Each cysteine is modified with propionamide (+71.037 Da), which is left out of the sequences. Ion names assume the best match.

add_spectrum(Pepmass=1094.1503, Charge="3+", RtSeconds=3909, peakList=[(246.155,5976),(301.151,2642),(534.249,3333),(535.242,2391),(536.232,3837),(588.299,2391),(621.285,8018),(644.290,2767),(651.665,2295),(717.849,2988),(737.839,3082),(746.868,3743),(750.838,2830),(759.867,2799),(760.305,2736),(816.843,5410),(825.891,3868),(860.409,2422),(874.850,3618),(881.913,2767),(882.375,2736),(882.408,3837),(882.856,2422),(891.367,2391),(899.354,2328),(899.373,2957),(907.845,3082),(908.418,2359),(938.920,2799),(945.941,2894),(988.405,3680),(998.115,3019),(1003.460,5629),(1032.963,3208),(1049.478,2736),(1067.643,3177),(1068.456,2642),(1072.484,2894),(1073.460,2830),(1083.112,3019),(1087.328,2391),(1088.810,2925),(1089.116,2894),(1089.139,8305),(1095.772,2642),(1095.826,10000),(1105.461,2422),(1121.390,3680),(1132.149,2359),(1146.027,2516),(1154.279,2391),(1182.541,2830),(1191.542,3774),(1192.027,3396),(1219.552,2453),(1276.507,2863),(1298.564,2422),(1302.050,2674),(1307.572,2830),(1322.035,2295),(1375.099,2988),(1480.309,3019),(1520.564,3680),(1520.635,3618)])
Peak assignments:
  621.29 y5
  246.16 y2
  1003.46 b18++
  816.84 b15-NH3++
  882.41 b16++ isotope
  1191.54 b21++
  988.41 y16++
  534.25 y4
  899.37 y7
  945.94 b17++
  750.84 b14-H2O++
  1182.54 b21-H2O++
  759.87 b14++
  644.29 b12-H2O++
  881.91 b16++
  301.15 int SNV
  1068.46 b19-NH3++
  1105.46 y18++
  908.42 b9
  1322.04 b23-NH3++
Peptide call: VSQGHNGDLYFSNVMLQDM[Oxidation]QTDYSCNAR
ID confidence: good
Mods: oxidation on M19 | Monoisotopic mass: 3279.4019 Da | Precursor error: +8.3 ppm | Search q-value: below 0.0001 | Order not fixed by the main ion series: V1-L9, F11-S12, N13-V14, M15-L16, M19-T21, D22-Y23, C25-N26, A27-R28

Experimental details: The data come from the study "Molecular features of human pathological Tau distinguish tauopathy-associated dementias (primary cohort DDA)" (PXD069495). Derived from Homo sapiens. Sample details: material: cerebral cortex; clinical group: chronic traumatic encephalopathy; extract: sarkosyl-insoluble fraction. Digestion protease: trypsin. Source instrument: timsTOF Pro.